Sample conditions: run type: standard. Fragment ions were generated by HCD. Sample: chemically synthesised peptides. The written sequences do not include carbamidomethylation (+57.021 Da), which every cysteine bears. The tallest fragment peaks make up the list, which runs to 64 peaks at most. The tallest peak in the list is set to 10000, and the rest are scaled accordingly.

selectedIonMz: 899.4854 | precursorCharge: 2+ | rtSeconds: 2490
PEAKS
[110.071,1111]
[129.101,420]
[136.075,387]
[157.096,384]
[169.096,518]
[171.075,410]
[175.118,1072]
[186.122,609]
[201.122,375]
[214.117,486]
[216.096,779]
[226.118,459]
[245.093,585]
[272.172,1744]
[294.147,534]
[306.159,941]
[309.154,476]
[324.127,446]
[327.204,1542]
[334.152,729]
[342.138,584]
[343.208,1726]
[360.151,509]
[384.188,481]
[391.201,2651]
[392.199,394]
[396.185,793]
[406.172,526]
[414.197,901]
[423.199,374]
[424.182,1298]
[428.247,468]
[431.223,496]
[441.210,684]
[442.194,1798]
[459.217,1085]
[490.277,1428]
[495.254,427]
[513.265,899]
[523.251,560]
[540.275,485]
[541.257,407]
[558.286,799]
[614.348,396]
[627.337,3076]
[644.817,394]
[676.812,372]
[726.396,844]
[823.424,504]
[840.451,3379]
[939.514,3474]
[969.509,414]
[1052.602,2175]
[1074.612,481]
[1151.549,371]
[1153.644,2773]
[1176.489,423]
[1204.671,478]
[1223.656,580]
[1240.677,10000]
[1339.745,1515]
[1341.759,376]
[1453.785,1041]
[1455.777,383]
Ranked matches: {"VGSTNVSTLVNVHFAPR": "99%"}
Modifications: none
Calculated mass: 1796.9533 Da
Error: +1.6 ppm
Intensity explained: 73%
Observed mass: 1796.956 Da
Stretches of unproven order: V1-G2, S3-T4
Peak identities: {"110.071": "imm(H)", "129.101": "a2", "157.096": "b2", "169.096": "int. AP", "175.118": "y1", "186.122": "int. NV-CO", "214.117": "int. NV", "216.096": "int. TN", "226.118": "b3-H2O", "272.172": "y2", "327.204": "int. LVN", "343.208": "y3", "360.151": "int. GSTN", "428.247": "int. TLVN", "431.223": "a5", "441.210": "b5-H2O", "442.194": "b5-NH3", "459.217": "b5", "490.277": "y4", "540.275": "b6-H2O", "541.257": "b6-NH3", "558.286": "b6", "627.337": "y5", "726.396": "y6", "823.424": "y7-NH3", "840.451": "y7", "939.514": "y8", "1052.602": "y9", "1153.644": "y10", "1223.656": "y11-NH3", "1240.677": "y11", "1339.745": "y12", "1453.785": "y13", "1455.777": "b14"}